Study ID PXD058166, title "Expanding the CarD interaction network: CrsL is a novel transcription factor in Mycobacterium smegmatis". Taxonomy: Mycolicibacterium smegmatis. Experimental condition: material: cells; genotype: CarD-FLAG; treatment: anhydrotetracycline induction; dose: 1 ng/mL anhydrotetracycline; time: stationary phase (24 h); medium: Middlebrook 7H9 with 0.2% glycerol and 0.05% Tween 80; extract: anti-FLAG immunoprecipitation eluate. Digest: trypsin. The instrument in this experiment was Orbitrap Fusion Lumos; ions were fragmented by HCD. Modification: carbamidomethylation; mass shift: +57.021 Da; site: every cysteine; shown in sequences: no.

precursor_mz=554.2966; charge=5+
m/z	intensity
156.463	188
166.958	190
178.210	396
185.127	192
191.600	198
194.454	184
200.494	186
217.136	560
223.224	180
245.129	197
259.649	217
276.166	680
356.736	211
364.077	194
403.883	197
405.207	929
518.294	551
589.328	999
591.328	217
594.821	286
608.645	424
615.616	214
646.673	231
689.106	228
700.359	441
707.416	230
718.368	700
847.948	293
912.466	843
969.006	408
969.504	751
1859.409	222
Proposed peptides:
1. MIFKVGDTVVYPHHGAALIEAIETR, probability 0.90
Modified residues: none
Elemental formula: C126H199N33O35S
Theoretical neutral mass: 2766.4527 Da
Mass error: -2.2 ppm
Share of listed intensity explained: 66%
Bonds covered: 8 of 24
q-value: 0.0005
Source protein: RNA polymerase-binding transcription factor CarD (carD, A0R561)
Location: 1-25
Taxon: Mycolicibacterium smegmatis
Order taken from the database: M1-I2, F3-A17, T24-R25
Assignments: y5+ at 589.328 | y3+ at 405.207 | b17++ at 912.466 | b18++ M+1 at 969.504 | y6+ at 718.368 | y2+ at 276.166 | a2+ at 217.136 | y4+ at 518.294 | y6-H2O+ at 700.359 | b17+++ at 608.645 | b18++ at 969.006 | y4++ at 259.649 | b2+ at 245.129 | int AL at 185.127